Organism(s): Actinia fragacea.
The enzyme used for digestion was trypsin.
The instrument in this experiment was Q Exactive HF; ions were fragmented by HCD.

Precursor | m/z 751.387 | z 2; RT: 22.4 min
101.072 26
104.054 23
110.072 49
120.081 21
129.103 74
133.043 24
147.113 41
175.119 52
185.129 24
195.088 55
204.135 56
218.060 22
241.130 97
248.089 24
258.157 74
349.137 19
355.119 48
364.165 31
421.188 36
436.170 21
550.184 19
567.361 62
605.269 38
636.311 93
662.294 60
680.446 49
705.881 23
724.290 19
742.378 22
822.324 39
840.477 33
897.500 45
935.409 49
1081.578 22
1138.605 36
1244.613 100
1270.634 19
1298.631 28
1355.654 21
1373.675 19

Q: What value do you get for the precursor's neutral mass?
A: Take the m/z, subtract 1.00728, multiply what remains by 2, and you get 1500.759 Da.

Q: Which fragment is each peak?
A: 129.103 is y1-18 | 133.043 is imm(C(cam)) | 147.113 is y1 | 204.135 is y2 | 218.060 is internal C[Carbamidomethyl]G | 241.130 is b2-17 | 258.157 is b2 | 364.165 is y3 | 421.188 is y4 | 567.361 is b5 | 605.269 is y6 | 662.294 is y7 | 680.446 is b6 | 742.378 is p-18^2 | 822.324 is y8 | 840.477 is b7 | 897.500 is b8 | 935.409 is y9 | 1081.578 is b10 | 1138.605 is b11 | 1244.613 is y12 | 1270.634 is a12 | 1298.631 is b12 | 1355.654 is b13

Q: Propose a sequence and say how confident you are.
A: {"TRPLVLC[Carbamidomethyl]GPSGC[Carbamidomethyl]GK": 0.99}